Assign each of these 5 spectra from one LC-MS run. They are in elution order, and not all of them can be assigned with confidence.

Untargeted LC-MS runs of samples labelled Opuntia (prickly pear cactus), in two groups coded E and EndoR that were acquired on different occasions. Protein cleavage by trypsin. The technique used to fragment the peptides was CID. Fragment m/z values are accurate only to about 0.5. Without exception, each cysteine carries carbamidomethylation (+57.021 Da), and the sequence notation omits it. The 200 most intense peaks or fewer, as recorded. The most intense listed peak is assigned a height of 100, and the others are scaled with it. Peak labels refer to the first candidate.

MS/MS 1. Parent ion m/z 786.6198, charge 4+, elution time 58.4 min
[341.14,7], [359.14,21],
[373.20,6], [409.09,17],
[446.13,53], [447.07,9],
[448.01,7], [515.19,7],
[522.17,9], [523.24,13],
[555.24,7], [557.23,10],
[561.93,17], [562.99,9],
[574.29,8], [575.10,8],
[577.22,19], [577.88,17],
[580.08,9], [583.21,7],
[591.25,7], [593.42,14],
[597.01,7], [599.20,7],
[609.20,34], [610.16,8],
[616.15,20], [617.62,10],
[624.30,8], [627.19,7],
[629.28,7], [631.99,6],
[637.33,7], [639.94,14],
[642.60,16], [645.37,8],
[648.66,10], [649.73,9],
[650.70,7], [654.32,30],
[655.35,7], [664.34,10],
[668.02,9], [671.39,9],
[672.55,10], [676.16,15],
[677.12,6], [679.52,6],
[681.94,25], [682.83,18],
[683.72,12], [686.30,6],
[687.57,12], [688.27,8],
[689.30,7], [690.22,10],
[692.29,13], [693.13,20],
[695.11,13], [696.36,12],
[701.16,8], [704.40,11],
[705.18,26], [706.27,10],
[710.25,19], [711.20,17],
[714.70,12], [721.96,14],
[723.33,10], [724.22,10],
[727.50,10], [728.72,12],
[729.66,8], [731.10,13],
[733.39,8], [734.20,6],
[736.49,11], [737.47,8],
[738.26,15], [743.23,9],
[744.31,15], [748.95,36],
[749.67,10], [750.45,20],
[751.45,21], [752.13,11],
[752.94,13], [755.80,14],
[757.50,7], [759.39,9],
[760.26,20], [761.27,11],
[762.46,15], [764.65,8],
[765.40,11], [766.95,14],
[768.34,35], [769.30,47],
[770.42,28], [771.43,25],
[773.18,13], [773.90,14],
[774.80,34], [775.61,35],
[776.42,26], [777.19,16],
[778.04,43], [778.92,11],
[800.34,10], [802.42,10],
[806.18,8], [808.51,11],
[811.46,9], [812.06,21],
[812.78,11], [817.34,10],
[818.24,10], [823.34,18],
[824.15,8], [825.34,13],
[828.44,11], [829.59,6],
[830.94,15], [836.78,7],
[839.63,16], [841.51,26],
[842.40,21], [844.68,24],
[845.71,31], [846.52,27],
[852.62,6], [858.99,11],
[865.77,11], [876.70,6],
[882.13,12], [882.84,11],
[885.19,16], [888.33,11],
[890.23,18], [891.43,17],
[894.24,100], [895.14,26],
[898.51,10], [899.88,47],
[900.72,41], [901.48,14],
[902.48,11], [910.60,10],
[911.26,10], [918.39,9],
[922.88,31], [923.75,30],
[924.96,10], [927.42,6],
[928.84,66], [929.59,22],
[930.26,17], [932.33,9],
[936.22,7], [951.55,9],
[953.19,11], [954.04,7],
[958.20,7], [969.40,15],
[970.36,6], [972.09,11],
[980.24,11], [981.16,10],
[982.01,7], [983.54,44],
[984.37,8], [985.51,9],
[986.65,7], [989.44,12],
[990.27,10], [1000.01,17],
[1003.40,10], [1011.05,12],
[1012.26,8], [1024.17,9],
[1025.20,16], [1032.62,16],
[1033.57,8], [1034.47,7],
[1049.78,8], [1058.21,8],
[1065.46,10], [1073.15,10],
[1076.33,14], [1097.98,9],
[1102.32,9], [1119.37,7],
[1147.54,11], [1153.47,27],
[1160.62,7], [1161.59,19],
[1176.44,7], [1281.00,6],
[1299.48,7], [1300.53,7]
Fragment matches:
mz,ion
359.14,y3+
446.13,y4+
609.20,y5+
710.25,y6+
823.34,y7+
748.95,b13++
654.32,b16+++
1024.17,b17++
1160.62,b19++
845.71,b21+++
899.88,b22+++
928.84,b23+++
341.14,y3-H2O+
591.25,y5-H2O+
447.07,y4+ isotope
610.16,y5+ isotope
Ranking:
#1 IRDSCPDKPDAQIWYNSCLLTYSPDK picked at isotope +1 (favoured)
#2 IRDSCPDKPDAQIWYN[Deamidated]SCLLTYSPDK (outside chance)
Neutral mass: 3142.450 Da (M+1 peak)

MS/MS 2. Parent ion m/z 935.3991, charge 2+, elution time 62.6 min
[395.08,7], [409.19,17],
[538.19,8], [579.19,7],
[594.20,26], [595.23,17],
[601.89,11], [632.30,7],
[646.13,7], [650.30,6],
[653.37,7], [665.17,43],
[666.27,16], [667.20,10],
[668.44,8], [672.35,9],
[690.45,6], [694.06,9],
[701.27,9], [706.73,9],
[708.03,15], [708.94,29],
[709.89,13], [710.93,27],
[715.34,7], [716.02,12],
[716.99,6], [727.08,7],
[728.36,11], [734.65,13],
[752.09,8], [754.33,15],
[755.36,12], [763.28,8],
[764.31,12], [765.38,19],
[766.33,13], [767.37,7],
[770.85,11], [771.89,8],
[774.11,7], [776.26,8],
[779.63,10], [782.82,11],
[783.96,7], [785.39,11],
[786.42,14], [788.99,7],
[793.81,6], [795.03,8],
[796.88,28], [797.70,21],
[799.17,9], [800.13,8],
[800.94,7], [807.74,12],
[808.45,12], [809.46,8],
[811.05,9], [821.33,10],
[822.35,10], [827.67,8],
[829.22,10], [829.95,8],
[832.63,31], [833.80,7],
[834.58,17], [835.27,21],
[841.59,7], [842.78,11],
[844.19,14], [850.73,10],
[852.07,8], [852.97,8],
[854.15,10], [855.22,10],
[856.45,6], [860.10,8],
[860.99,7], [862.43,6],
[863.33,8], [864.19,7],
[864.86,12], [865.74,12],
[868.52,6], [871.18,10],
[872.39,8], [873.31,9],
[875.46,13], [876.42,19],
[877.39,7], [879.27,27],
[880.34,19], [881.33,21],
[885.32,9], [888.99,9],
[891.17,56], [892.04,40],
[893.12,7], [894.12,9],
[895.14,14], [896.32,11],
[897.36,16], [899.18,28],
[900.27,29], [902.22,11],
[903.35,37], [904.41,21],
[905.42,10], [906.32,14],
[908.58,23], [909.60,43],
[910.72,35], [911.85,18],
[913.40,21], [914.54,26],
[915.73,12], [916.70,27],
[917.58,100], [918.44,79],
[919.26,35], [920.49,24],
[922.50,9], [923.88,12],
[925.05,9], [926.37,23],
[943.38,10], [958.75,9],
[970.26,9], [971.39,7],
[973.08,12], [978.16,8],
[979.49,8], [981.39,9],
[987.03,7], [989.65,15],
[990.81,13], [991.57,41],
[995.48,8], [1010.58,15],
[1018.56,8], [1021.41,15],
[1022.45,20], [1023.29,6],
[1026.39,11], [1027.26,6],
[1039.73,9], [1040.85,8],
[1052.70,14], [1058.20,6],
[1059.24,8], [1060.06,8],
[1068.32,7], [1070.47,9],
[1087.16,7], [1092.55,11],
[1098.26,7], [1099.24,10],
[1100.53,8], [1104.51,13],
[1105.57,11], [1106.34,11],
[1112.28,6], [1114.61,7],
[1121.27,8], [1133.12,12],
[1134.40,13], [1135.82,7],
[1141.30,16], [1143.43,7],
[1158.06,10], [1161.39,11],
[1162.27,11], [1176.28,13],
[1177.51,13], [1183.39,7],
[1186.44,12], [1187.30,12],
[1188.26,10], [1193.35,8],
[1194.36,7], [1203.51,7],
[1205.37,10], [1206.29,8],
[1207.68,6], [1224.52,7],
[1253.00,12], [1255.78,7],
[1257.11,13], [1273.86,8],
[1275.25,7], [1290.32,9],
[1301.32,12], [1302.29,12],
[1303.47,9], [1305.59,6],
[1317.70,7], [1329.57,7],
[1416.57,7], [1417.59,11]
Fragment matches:
mz,ion
409.19,y3+
594.20,y5+
665.17,y6+
764.31,y7+
879.27,y8+
1026.39,y9+
1141.30,y10+
1301.32,y11+
1275.25,b10+
666.27,y6+ isotope
880.34,y8+ isotope
1027.26,y9+ isotope
1302.29,y11+ isotope
Ranking:
#1 EFYQCDFDVAGQFDK picked at isotope +1 (favoured)
Neutral mass: 1868.784 Da (M+1 peak)

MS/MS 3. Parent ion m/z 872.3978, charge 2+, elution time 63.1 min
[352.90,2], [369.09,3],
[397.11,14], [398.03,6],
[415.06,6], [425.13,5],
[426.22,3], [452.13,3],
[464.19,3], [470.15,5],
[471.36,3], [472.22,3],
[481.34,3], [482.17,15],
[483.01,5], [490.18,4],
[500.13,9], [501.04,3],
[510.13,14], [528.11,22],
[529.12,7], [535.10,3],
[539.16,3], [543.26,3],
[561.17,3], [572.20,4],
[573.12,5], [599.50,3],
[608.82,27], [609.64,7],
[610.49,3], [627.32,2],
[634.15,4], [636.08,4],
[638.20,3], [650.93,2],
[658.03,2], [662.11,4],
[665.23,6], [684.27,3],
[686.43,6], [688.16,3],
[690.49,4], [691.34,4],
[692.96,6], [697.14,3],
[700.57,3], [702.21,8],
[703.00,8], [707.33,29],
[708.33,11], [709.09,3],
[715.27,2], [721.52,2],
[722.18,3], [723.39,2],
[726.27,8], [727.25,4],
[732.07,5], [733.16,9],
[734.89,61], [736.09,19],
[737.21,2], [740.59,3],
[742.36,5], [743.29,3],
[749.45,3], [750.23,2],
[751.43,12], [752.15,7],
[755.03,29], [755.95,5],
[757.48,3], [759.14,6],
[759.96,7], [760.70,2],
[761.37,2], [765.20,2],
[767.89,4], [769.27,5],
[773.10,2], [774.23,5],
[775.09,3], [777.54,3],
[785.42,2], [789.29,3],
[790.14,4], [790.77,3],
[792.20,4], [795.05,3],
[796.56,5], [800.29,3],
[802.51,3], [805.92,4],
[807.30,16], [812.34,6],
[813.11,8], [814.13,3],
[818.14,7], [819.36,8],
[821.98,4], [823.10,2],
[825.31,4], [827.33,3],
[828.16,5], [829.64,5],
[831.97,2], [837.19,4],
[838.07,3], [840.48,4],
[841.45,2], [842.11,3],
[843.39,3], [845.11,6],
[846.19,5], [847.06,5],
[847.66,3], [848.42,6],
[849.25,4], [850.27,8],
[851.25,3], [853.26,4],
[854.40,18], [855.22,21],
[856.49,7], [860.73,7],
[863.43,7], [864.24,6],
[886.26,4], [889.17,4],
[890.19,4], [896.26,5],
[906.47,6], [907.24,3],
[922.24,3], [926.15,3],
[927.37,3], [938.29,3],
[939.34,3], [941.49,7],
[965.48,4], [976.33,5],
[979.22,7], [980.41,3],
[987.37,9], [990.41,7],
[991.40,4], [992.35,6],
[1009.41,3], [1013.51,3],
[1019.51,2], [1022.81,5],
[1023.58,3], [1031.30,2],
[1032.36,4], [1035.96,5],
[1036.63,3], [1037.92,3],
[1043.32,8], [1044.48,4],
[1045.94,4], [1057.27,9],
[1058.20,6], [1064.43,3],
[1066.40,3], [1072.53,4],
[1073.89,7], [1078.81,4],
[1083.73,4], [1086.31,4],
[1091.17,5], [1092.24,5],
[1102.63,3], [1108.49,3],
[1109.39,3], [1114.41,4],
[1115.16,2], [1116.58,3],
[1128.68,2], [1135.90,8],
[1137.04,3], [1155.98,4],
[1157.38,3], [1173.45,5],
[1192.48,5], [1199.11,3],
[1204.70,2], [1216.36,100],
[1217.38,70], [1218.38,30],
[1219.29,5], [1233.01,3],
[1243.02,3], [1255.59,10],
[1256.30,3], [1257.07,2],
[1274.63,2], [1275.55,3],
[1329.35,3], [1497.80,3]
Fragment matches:
mz,ion
425.13,y3+
572.20,y4+
703.00,y5+
818.14,y6+
1216.36,y10+
608.82,y10++
751.43,y13++
415.06,b4+
528.11,b5+
855.22,b8+
397.11,b4-H2O+
510.13,b5-H2O+
500.13,a5+
529.12,b5+ isotope
1217.38,y10+ isotope
Ranking:
#1 EIN[Deamidated]GIPETADMFYSR (probable)
Intensity explained: 26%
Bonds covered: 8 of 14
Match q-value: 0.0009
Neutral mass: 1742.781 Da
Residues the ladder does not order: E1-I2, N3-G4, P6-T8, Y13-R15

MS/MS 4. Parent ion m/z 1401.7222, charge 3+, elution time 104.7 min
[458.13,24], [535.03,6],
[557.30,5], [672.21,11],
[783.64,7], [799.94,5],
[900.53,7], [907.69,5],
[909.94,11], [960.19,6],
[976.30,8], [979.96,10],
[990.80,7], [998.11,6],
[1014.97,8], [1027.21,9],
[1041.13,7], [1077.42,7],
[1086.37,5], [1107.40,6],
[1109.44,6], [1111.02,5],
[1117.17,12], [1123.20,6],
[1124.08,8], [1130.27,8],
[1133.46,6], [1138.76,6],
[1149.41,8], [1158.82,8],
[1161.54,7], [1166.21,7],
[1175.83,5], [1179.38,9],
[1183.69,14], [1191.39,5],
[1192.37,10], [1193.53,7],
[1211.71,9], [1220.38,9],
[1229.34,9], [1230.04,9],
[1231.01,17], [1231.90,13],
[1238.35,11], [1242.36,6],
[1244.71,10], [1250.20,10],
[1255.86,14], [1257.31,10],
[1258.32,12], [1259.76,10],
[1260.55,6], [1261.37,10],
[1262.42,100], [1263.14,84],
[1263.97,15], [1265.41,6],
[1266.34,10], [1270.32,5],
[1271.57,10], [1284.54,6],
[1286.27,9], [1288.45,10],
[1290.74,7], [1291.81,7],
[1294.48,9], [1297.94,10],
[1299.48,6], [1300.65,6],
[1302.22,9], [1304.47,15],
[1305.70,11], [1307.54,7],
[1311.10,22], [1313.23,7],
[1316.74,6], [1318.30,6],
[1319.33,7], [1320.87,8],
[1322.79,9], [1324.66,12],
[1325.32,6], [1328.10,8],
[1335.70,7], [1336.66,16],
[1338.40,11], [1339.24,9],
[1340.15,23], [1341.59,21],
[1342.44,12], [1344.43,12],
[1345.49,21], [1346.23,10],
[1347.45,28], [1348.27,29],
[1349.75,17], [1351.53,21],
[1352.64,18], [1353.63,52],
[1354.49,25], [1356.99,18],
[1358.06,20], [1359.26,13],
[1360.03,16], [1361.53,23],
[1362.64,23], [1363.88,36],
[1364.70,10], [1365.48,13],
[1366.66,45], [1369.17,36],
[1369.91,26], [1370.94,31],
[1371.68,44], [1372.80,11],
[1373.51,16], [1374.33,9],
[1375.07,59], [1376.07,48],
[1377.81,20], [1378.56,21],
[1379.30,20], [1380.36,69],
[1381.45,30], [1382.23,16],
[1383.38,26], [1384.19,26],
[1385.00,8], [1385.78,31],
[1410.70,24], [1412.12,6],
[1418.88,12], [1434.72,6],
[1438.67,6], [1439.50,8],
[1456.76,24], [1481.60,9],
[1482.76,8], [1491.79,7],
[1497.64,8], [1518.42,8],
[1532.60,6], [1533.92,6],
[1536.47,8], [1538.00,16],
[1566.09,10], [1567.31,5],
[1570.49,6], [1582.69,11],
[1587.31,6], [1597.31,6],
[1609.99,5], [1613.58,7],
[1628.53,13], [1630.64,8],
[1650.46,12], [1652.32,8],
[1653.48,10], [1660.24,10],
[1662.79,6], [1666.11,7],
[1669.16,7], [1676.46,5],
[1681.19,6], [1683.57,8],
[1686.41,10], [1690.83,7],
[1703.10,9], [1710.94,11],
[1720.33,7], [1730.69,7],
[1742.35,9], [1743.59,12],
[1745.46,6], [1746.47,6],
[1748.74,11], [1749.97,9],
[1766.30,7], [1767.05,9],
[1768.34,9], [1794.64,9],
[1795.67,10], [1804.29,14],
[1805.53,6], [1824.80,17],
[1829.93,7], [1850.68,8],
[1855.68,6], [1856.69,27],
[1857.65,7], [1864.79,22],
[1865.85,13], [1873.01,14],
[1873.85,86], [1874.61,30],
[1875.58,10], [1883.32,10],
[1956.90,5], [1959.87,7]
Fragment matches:
mz,ion
458.13,y4+
557.30,y5+
672.21,y6+
900.53,y8+
1371.68,y12+
1956.90,b18+
1117.17,b20++
1587.31,b28++
1873.01,b33++
1710.94,b16-H2O+
1372.80,y12+ isotope
Ranking:
#1 AQEAVVNSRPFSETLVEVLYNINEQLQTEDIDVPLTK picked at isotope +1 (outside chance)
#2 AQEAVVNSRPFSETLVEVLYNIN[Deamidated]EQLQTEDIDVPLTK (outside chance)
Neutral mass: 4202.145 Da (M+1 peak)

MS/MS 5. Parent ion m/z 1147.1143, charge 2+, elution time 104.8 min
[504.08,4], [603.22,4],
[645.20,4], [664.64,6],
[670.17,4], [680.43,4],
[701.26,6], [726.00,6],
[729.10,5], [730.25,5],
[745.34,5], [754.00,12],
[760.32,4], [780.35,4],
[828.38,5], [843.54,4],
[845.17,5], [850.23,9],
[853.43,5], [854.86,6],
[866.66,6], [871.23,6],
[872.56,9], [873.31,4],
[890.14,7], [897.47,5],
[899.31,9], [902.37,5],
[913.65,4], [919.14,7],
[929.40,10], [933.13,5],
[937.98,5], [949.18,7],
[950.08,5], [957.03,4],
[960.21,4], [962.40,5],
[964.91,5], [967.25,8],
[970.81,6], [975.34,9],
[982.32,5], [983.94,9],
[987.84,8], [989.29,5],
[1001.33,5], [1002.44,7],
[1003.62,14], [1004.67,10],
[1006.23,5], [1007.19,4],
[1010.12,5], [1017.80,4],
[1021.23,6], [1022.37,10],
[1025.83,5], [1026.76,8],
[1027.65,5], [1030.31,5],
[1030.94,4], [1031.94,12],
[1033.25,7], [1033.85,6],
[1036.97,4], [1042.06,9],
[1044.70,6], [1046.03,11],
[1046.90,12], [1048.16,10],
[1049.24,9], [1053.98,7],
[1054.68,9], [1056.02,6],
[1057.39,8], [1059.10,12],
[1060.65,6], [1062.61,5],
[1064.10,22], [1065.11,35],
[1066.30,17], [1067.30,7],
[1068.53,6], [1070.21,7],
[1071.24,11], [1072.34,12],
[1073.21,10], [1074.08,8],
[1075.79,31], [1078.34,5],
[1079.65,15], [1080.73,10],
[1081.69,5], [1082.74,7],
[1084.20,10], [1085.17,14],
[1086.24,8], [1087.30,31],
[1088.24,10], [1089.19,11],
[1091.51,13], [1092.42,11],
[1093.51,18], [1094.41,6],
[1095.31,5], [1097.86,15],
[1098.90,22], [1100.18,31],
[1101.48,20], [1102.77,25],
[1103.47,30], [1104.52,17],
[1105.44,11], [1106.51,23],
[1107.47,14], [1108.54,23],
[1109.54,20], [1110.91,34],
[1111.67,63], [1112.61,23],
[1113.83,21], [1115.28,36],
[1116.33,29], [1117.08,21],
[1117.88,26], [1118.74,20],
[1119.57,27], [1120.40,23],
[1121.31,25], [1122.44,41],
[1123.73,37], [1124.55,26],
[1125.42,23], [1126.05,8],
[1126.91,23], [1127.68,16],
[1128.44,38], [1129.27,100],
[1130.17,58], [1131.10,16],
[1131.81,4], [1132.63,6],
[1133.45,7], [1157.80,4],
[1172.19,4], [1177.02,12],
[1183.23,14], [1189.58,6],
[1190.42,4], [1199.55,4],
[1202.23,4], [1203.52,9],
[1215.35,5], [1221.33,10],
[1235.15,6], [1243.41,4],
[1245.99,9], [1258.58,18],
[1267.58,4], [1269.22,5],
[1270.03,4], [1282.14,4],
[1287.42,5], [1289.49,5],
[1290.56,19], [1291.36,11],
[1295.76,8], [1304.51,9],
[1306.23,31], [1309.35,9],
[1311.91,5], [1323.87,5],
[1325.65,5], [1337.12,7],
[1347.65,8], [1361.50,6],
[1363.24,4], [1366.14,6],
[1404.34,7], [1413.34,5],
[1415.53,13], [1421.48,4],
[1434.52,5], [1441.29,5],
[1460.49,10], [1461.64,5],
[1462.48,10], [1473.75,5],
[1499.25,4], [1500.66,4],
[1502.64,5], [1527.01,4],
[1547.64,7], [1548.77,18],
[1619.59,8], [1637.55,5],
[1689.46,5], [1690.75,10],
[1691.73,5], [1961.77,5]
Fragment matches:
mz,ion
872.56,y8+
1003.62,y9+
1189.58,y11+
1290.56,y12+
1110.91,y22++
603.22,b6+
745.34,b8+
1002.44,b11+
1103.47,b12+
1289.49,b14+
1004.67,y9+ isotope
1104.52,b12+ isotope
1190.42,y11+ isotope
Ranking:
#1 AFGDLVAASGITDAMLDSLIALK picked at isotope +1 (uncertain)
Neutral mass: 2292.214 Da (M+1 peak)